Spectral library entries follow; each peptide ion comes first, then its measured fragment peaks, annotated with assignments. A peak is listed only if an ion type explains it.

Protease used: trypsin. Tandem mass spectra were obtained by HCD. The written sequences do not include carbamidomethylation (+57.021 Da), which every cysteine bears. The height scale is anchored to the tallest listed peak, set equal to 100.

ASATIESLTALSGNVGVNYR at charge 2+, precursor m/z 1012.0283
(175.119, 7) [y_1]
(212.103, 7) [b_3-H2O]
(215.139, 6) [int(TI)]
(313.150, 33) [b_4-H2O]
(331.162, 16) [b_4]
(338.182, 9) [y_2]
(426.235, 19) [b_5-H2O]
(444.247, 7) [b_5]
(452.224, 26) [y_3]
(551.291, 7) [y_4]
(555.276, 10) [b_6-H2O]
(608.315, 37) [y_5]
(642.308, 11) [b_7-H2O]
(707.382, 12) [y_6]
(755.397, 8) [b_8-H2O]
(821.425, 13) [y_7]
(838.434, 6) [y_16-NH3²⁺]
(856.443, 8) [b_9-H2O]
(878.448, 62) [y_8]
(927.476, 9) [b_10-H2O]
(965.479, 100) [y_9]
(1078.564, 73) [y_10]
(1149.601, 62) [y_11]
(1250.648, 94) [y_12]
(1363.732, 23) [y_13]
(1450.763, 43) [y_14]
(1561.810, 7) [y_15-H2O]
(1579.809, 43) [y_15]
(1692.882, 8) [y_16]
Estimated confidence: 99%

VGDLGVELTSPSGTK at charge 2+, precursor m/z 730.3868
(157.096, 13) [b_2]
(244.129, 68) [a_3]
(248.160, 7) [y_2]
(270.182, 4) [int(LGV)]
(272.124, 94) [b_3]
(286.140, 13) [int(GDL)]
(343.161, 17) [int(GDLG)]
(357.213, 22) [a_4]
(385.209, 5) [b_4]
(392.214, 4) [y_4]
(399.222, 4) [int(LGVE)]
(414.233, 12) [a_5]
(442.231, 30) [b_5]
(471.258, 5) [y_5-H2O]
(489.268, 59) [y_5]
(558.292, 4) [y_6-H2O]
(576.297, 40) [y_6]
(670.341, 4) [b_7]
(677.343, 50) [y_7]
(790.433, 48) [y_8]
(901.458, 25) [y_9-H2O]
(919.472, 100) [y_9]
(1018.543, 27) [y_10]
(1075.561, 73) [y_11]
(1188.649, 5) [y_12]
Estimated confidence: 99%

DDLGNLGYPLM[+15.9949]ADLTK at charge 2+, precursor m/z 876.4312
(147.112, 5) [y_1]
(228.135, 15) [int(NL)]
(229.117, 5) [int(DL)]
(231.061, 13) [b_2]
(248.160, 5) [y_2]
(285.156, 26) [int(LGN)]
(344.145, 17) [b_3]
(361.245, 5) [y_3]
(401.167, 6) [b_4]
(476.273, 9) [y_4]
(498.178, 17) [b_5-NH3]
(515.212, 10) [b_5]
(544.245, 15) [int(PLM[+15.9949]AD)]
(547.313, 14) [y_5]
(611.269, 9) [b_6-NH3]
(628.298, 19) [b_6]
(668.288, 17) [b_7-NH3]
(831.357, 10) [b_8-NH3]
(840.483, 61) [y_8-CH4SO]
(904.479, 100) [y_8]
(1003.544, 14) [y_9-CH4SO]
(1060.569, 46) [y_10-CH4SO]
(1067.544, 17) [y_9]
(1124.563, 57) [y_10]
(1237.652, 14) [y_11]
(1408.700, 6) [y_13]
Estimated confidence: 99%

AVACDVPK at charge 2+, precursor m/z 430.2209
(143.118, 100) [a_2]
(147.113, 9) [y_1]
(171.113, 31) [b_2]
(197.128, 1) [int(VP)]
(204.080, 3) [int(AC-CO)]
(226.155, 12) [y_2-H2O]
(232.075, 13) [int(AC)]
(242.150, 2) [b_3]
(244.166, 93) [y_2]
(276.064, 7) [int(CD)]
(309.649, 3) [y_5²⁺]
(343.234, 10) [y_3]
(345.168, 2) [y_6²⁺]
(347.102, 51) [int(ACD)]
(375.132, 5) [int(CDV)]
(446.171, 10) [int(VACD)]
(458.261, 9) [y_4]
(618.293, 18) [y_5]
(689.329, 77) [y_6]
(788.390, 4) [y_7]
Estimated confidence: 99%

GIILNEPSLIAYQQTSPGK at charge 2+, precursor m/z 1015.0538
(143.118, 7) [a_2]
(171.113, 14) [b_2]
(227.175, 6) [int(II)]
(228.134, 9) [int(LN)]
(244.093, 11) [int(NE)]
(284.197, 58) [b_3]
(301.187, 35) [y_3]
(341.217, 7) [int(ILN)]
(357.177, 11) [int(LNE)]
(388.217, 14) [y_4]
(414.197, 11) [int(QTSP)]
(489.264, 9) [y_5]
(494.297, 9) [b_5-NH3]
(617.324, 11) [y_6]
(623.343, 10) [b_6-NH3]
(640.368, 14) [b_6]
(728.350, 8) [y_7-NH3]
(745.385, 15) [y_7]
(908.448, 19) [y_8]
(979.485, 38) [y_9]
(1092.568, 21) [y_10]
(1292.684, 11) [y_12]
(1389.738, 100) [y_13]
(1518.784, 17) [y_14]
(1615.794, 6) [y_15-NH3]
(1632.817, 14) [y_15]
(1633.826, 19) [y_15 iso1]
Estimated confidence: 99%